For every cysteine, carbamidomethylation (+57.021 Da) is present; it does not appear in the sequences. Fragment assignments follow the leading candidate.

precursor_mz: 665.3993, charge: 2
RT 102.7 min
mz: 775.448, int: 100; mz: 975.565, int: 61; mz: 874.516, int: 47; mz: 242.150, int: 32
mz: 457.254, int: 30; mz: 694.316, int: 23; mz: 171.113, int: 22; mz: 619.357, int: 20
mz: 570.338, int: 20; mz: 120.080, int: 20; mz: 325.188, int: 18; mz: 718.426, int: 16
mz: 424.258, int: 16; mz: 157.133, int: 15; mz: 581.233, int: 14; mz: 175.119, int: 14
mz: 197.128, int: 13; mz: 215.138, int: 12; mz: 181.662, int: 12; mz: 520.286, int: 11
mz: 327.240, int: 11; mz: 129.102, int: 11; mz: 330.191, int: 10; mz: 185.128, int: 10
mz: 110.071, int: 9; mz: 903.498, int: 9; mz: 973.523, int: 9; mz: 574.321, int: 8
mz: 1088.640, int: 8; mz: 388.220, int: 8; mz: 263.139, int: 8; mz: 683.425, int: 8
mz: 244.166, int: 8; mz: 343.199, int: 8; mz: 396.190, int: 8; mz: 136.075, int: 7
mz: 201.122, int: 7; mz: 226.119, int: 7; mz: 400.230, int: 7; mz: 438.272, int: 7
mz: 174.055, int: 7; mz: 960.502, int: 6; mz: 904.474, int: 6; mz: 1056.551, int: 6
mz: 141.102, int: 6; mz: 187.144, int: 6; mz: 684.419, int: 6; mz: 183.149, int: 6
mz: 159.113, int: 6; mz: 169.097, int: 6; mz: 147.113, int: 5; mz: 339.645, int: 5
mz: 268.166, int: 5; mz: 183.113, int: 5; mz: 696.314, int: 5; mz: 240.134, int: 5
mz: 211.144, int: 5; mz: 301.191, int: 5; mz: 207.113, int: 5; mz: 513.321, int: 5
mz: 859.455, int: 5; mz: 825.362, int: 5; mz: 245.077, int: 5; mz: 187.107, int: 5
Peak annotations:
| m/z | ion |
|---|---|
| 263.139 | y(2) |
| 520.286 | y(4) |
| 619.357 | y(5) |
| 718.426 | y(6) |
| 775.448 | y(7) |
| 874.516 | y(8) |
| 975.565 | y(9) |
| 1088.640 | y(10) |
| 171.113 | b(2) |
| 242.150 | b(3) |
| 438.272 | b(5)-H2O |
| 157.133 | AL-CO internal |
| 183.113 | TV-H2O internal |
| 185.128 | AL internal |
| 187.144 | LT-CO internal |
| 197.128 | LT-H2O internal |
| 201.122 | TV internal |
| 215.138 | LT internal |
| 343.199 | GALT internal |
| 120.080 | imm. F |
ID: LGALTVGVVTRPF (0.99)
Formula: C62H104N16O16 | Matched intensity: 52% | Bonds covered: 9 of 12 | Protein match: Cell division protein FtsZ (ftsZ, P9WN95) | Residues: 121-133 | Species: Mycobacterium tuberculosis | Precursor neutral mass: 1328.784 Da | Peptide ends: one end was not made by the enzyme | Stretches of unproven order: L1-G2, T10-R11, P12-F13

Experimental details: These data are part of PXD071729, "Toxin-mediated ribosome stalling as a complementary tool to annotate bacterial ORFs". The sample material stems from Mycobacterium tuberculosis H37Rv. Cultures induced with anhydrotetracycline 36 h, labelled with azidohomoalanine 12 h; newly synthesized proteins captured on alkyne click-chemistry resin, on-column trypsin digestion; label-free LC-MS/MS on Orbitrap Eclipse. Protease for the digest: trypsin. Acquisition instrument: Orbitrap Eclipse.